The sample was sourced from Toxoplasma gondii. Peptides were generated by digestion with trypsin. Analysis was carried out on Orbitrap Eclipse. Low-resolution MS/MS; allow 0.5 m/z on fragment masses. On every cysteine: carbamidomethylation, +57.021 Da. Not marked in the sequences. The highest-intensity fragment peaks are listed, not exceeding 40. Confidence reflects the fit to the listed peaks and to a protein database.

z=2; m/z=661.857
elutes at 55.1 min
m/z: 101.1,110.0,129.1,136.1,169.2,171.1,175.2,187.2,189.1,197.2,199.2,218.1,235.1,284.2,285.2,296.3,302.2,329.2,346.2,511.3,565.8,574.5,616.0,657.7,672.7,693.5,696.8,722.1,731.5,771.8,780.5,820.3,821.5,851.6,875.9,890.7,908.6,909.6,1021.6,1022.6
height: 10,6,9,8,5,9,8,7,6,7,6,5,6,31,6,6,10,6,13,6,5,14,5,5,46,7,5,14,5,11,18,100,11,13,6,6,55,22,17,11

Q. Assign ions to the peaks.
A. b(2)-H2O (171.1) | y(1) (175.2) | b(2) (189.1) | b(3)-H2O (284.2) | b(3) (302.2) | y(10)++ (511.3) | y(6) (693.5) | y(7) (780.5) | y(8) (851.6) | y(9)-H2O (890.7) | y(9) (908.6) | y(9) iso1 (909.6) | y(10) (1021.6) | y(10) iso1 (1022.6)

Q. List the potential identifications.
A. {"STLLGASNASFVR": 0.99}

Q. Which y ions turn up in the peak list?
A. y1, y6, y7, y8, y9 and y10.

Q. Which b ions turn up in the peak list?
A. b2 and b3.

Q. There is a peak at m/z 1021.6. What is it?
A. m/z 1021.6: y(10), the last 10 residues (LGASNASFVR), charge 1+.